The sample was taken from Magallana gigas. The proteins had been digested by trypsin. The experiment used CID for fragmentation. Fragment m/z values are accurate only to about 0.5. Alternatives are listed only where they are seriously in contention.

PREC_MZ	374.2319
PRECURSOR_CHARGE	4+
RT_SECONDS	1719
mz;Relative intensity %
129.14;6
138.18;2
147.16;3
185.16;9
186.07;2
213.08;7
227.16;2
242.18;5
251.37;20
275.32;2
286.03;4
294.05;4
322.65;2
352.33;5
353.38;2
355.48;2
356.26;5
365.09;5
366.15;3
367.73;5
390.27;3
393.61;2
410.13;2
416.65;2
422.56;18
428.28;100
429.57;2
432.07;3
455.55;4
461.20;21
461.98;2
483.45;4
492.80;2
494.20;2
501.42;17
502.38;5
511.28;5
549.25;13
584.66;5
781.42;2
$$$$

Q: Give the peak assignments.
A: y(1) at 147.16; y(2) at 275.32; y(4) at 501.42; y(4)++ at 251.37; y(8)++ at 428.28; y(8)+++ at 286.03; y(10)++ at 549.25; y(11)++ at 584.66; y(13)+++ at 461.20; b(2) at 213.08; b(5) at 511.28; y(1)-H2O at 129.14; a(2) at 185.16; y(4) 13C at 502.38

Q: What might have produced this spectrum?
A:
1. LVNALKPGSIPEKK (confidence 99%)

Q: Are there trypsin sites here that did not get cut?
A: 1, located after K13.

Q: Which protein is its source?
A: Transgelin (A0A8W8JID7), residues 85 to 98; number of other genes with the same peptide: 5.